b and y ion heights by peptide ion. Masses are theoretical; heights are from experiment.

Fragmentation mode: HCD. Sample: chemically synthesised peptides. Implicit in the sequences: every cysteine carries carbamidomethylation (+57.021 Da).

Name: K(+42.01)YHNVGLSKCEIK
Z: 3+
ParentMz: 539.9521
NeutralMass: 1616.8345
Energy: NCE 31
peakList:
- [147.113, 360, "y1+"]
- [260.197, 420, "y2+"]
- [293.143, 130, "b4++"]
- [334.176, 140, "b2+"]
- [339.186, 60, "y5++"]
- [342.677, 80, "b5++"]
- [371.188, 240, "b6++"]
- [382.702, 270, "y6++"]
- [389.239, 30, "y3+"]
- [427.730, 30, "b7++"]
- [439.244, 80, "y7++"]
- [467.755, 120, "y8++"]
- [471.235, 210, "b3+"]
- [517.289, 40, "y9++"]
- [535.293, 20, "b9++"]
- [549.270, 370, "y4+"]
- [574.311, 160, "y10++"]
- [585.278, 250, "b4+"]
- [615.308, 110, "b10++"]
- [642.840, 999, "y11++"]
- [677.365, 200, "y5+"]
- [679.830, 579, "b11++"]
- [684.346, 220, "b5+"]
- [724.372, 340, "y12++"]
- [736.372, 140, "b12++"]
- [741.368, 599, "b6+"]
- [764.397, 649, "y6+"]
- [854.452, 280, "b7+"]
- [877.481, 110, "y7+"]
- [934.503, 290, "y8+"]
- [941.484, 110, "b8+"]
- [1033.571, 90, "y9+"]
- [1069.579, 40, "b9+"]
- [1147.614, 90, "y10+"]

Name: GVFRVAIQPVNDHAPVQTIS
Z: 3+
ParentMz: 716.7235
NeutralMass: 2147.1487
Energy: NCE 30
peakList:
- [106.050, 53, "y1+"]
- [110.071, 67, "imm(H)"]
- [157.097, 67, "b2+"]
- [219.134, 240, "y2+"]
- [280.171, 27, "b5++"]
- [315.690, 107, "b6++"]
- [320.182, 53, "y3+"]
- [372.232, 146, "b7++"]
- [436.261, 253, "b8++"]
- [460.267, 40, "b4+"]
- [484.787, 80, "b9++"]
- [559.335, 107, "b5+"]
- [630.372, 546, "b6+"]
- [639.328, 27, "y12++"]
- [644.361, 173, "y6+"]
- [717.386, 999, "b13++"]
- [743.456, 546, "b7+"]
- [752.905, 759, "b14++"]
- [801.431, 133, "b15++"]
- [850.965, 879, "b16++"]
- [852.457, 67, "y8+"]
- [871.515, 639, "b8+"]
- [914.995, 626, "b17++"]
- [965.518, 360, "b18++"]
- [1067.636, 53, "b10+"]
- [1277.648, 40, "y12+"]
- [1296.706, 107, "b12+"]
- [1433.765, 53, "b13+"]
- [1504.802, 133, "b14+"]

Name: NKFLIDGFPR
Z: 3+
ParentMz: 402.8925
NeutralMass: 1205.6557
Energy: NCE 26
peakList:
- [136.589, 20, "y2++"]
- [175.119, 70, "y1+"]
- [272.172, 480, "y2+"]
- [390.214, 270, "b3+"]
- [419.240, 90, "y3+"]
- [476.262, 500, "y4+"]
- [503.298, 949, "b4+"]
- [591.289, 999, "y5+"]
- [616.382, 100, "b5+"]
- [704.373, 220, "y6+"]
- [788.430, 80, "b7+"]

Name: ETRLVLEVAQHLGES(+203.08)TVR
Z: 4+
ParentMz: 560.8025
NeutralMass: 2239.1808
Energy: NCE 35
peakList:
- [175.119, 290, "y1+"]
- [356.721, 40, "b6++"]
- [387.199, 110, "b3+"]
- [421.243, 120, "b7++"]
- [470.777, 120, "b8++"]
- [500.283, 130, "b4+"]
- [506.295, 60, "b9++"]
- [599.351, 430, "b5+"]
- [638.854, 370, "b11++"]
- [695.396, 60, "b12++"]
- [712.435, 360, "b6+"]
- [723.907, 40, "b13++"]
- [788.428, 60, "b14++"]
- [841.478, 929, "b7+"]
- [851.411, 40, "y6+"]
- [940.546, 340, "b8+"]
- [964.495, 60, "y7+"]
- [1011.583, 519, "b9+"]
- [1139.642, 999, "b10+"]

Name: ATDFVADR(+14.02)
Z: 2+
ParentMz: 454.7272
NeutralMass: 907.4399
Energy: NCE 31
peakList:
- [173.092, 270, "b2+"]
- [189.135, 370, "y1+"]
- [288.119, 200, "b3+"]
- [304.162, 70, "y2+"]
- [311.171, 20, "y5++"]
- [375.199, 709, "y3+"]
- [435.187, 40, "b4+"]
- [474.267, 739, "y4+"]
- [621.336, 689, "y5+"]
- [736.362, 999, "y6+"]
- [837.410, 60, "y7+"]